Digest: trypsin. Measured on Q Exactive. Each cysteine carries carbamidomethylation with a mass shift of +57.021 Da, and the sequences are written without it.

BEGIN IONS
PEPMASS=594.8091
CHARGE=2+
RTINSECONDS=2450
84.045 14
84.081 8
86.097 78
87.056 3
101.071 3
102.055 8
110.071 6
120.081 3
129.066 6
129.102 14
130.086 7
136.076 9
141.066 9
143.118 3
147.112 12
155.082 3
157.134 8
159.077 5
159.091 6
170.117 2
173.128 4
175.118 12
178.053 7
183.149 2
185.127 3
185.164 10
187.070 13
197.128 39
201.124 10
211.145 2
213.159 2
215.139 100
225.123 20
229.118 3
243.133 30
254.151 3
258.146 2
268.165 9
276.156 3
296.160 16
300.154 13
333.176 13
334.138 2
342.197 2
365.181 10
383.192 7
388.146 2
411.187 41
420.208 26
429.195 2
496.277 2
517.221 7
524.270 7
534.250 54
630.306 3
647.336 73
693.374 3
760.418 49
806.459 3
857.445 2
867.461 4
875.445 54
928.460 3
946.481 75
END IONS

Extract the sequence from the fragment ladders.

The precursor ion at m/z 594.8091 carries charge 2+, so its neutral mass is 1187.604 Da.

y ladder (C-terminus first), start = water + proton (19.018):
y1 147.112: +128.094 = K
y2 276.156: +129.044 = E
y3 333.176: +57.020 = G
y4 420.208: +87.032 = S
y5 534.250: +114.042 = N
y6 647.336: +113.086 = L/I
y7 760.418: +113.082 = L/I
y8 875.445: +115.027 = D
y9 946.481: +71.036 = A
Gap between the last y ion and the whole peptide (MH+): 242.13 = tentatively E + L/I, or K + N, order unknown

The b-ion series, read from the N-terminus, with a start of 1.007 (one proton):
b2 243.133: +242.126 = tentatively E + L/I, or K + N, order unknown
b? 429.195: +186.062 = tentatively W, or A + D, or E + G, order unknown

Putting the steps together: [gap 242.126]ADLLNSGEK. This is not a full sequence. I and L are not distinguished.

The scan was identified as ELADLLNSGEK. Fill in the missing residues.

- EL: calculated 242.127, observed 242.126
Whole peptide: calculated 1187.603 Da, measured 1187.604.

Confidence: 99%
Fragment matches: imm E-18 (84.045), imm K-17 (84.081), imm L/I (86.097), imm N (87.056), a1 (102.055), y1-18 (129.102), y1-17 (130.086), y1 (147.112), int. LA-28 (157.134), int. AD-28 (159.077), int. LA (185.127), int. AD (187.070), int. DL-28 (201.124), a2 (215.139), b2-18 (225.123), int. DL (229.118), b2 (243.133), y2-18 (258.146), y2 (276.156), b3-18 (296.160), int. LAD (300.154), y3 (333.176), int. NSGE (388.146), b4-18 (411.187), y4 (420.208), b4 (429.195), y5-17 (517.221), b5-18 (524.270), y5 (534.250), y6-17 (630.306), y6 (647.336), y7 (760.418), y8 (875.445), y9 (946.481)